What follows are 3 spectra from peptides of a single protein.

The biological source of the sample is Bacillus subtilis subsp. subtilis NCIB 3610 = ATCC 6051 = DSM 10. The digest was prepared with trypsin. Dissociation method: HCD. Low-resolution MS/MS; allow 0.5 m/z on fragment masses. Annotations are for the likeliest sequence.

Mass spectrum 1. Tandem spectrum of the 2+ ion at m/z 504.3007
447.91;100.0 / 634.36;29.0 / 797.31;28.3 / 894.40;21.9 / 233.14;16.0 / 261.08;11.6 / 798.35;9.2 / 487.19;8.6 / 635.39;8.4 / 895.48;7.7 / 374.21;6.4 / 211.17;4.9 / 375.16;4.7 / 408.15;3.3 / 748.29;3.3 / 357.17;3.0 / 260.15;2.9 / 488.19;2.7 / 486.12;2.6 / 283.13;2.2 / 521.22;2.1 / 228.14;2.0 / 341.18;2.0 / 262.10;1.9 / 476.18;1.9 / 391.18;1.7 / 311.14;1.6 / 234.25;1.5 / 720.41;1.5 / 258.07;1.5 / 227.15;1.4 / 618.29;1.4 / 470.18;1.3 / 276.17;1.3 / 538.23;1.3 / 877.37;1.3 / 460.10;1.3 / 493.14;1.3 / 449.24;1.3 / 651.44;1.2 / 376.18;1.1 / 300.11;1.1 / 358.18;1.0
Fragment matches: 447.91 is y7++, 634.36 is y5 or b5, 797.31 is y6, 894.40 is y7, 798.35 is y6 M+1, 487.19 is y4, 895.48 is y7 M+1, 211.17 is b2, 748.29 is b6, 260.15 is y2, 488.19 is y4 M+1, 521.22 is b4
Rank 1: IPYFLNLK
Probability: 99%
Runners-up: nothing close

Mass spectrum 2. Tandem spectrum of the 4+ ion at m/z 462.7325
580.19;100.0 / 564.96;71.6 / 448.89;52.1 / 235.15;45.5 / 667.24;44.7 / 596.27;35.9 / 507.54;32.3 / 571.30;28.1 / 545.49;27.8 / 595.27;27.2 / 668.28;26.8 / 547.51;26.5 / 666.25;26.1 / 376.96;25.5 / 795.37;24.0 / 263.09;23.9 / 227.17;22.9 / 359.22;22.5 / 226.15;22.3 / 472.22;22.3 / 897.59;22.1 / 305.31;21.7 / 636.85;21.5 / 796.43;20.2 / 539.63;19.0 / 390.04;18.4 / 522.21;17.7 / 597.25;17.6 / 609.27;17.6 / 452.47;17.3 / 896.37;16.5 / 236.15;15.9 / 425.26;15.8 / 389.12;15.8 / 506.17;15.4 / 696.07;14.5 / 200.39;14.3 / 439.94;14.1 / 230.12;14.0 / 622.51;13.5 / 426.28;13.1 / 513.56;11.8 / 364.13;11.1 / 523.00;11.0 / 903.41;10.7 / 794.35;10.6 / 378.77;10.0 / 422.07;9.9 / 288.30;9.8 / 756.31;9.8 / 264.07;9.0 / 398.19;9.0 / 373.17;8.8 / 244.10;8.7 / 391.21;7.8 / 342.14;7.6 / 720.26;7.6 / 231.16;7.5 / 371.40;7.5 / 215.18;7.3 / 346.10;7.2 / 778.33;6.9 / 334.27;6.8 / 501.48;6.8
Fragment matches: 564.96 is y9++, 359.22 is y3, 472.22 is y4, 305.31 is y5++, 609.27 is y5, 452.47 is y7++, 696.07 is y11++, 622.51 is y10++, 903.41 is y7, 756.31 is y6, 342.14 is y3-NH3, 720.26 is b6, 215.18 is b2
Rank 1: DVDKFDPQFFHISPR
Probability: 99%
Runners-up: nothing close

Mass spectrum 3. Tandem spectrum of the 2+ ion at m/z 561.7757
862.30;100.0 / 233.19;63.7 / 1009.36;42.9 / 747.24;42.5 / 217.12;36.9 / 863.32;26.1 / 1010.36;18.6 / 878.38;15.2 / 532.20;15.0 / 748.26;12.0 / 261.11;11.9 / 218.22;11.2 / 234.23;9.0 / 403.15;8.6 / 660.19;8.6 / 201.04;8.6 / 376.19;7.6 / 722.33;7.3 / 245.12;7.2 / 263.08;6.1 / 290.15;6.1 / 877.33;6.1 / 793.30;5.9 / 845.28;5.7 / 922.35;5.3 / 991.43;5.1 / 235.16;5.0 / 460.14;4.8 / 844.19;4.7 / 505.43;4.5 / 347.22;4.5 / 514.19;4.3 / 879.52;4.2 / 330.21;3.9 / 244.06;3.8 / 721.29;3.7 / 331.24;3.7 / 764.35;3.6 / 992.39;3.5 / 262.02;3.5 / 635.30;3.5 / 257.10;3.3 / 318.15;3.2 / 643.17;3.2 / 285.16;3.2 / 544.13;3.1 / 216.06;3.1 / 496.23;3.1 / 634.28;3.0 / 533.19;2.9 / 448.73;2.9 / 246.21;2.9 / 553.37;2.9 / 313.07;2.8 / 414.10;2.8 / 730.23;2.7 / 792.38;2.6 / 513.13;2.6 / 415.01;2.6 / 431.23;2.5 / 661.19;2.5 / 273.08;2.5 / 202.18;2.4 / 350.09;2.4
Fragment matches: 862.30 is y7, 233.19 is a2, 1009.36 is y8, 747.24 is y6, 863.32 is y7 M+1, 1010.36 is y8 M+1, 532.20 is y4, 748.26 is y6 M+1, 261.11 is b2, 403.15 is y3, 660.19 is y5, 376.19 is b3, 290.15 is y2, 845.28 is y7-NH3, 991.43 is y8-H2O, 514.19 is y4-H2O, 533.19 is y4 M+1, 730.23 is y6-NH3, 661.19 is y5 M+1, 273.08 is y2-NH3
Rank 1: IFDSQELDR
Probability: 99%
Runners-up: nothing close

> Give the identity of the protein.
Polyketide synthase PksL (pksL, Q05470).